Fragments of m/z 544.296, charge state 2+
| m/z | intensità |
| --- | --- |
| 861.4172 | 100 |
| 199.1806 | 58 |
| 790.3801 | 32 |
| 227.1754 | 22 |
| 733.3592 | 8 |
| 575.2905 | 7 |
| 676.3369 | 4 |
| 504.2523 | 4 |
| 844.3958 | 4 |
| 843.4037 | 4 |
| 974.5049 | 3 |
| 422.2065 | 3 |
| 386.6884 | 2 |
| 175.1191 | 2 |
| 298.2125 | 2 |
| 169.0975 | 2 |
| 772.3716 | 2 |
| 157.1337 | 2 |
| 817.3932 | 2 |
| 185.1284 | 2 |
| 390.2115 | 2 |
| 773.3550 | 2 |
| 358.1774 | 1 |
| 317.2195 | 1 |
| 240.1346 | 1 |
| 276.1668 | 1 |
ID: LIAGGTANNTR (confidence 0.99)
Formula: C44H78N16O16 | Calculated mass: 1086.5782 Da | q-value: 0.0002 | Observed mass: 1086.577 Da | Order not shown by the fragments: none
Matched peaks:
internal IA-CO: 157.13
y1+: 175.12
internal IA: 185.13
a2+: 199.18
b2+: 227.18
y2+: 276.17
b3+: 298.21
y7-H2O++: 358.18
y8-H2O++: 386.69
y3+: 390.21
y9-H2O++: 422.21
y4+: 504.25
y5+: 575.29
y6+: 676.34
y7+: 733.36
y8-H2O+: 772.37
y8-NH3+: 773.36
y8+: 790.38
y9-H2O+: 843.40
y9-NH3+: 844.40
y9+: 861.42
y10+: 974.50

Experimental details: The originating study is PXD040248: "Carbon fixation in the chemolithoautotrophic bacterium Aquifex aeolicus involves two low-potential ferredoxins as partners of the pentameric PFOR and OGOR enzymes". Organism: Aquifex aeolicus. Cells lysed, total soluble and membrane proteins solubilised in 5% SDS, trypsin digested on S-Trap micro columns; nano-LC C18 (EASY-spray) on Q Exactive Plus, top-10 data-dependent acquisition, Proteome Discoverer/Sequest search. Conditions of this sample: strain: VF5; material: cells; medium: SME mineral medium with thiosulfate under H2/CO2; time: late exponential phase; extract: total protein extract (5% SDS), S-Trap digestion. Proteolysis was carried out with trypsin. Fragmented using HCD.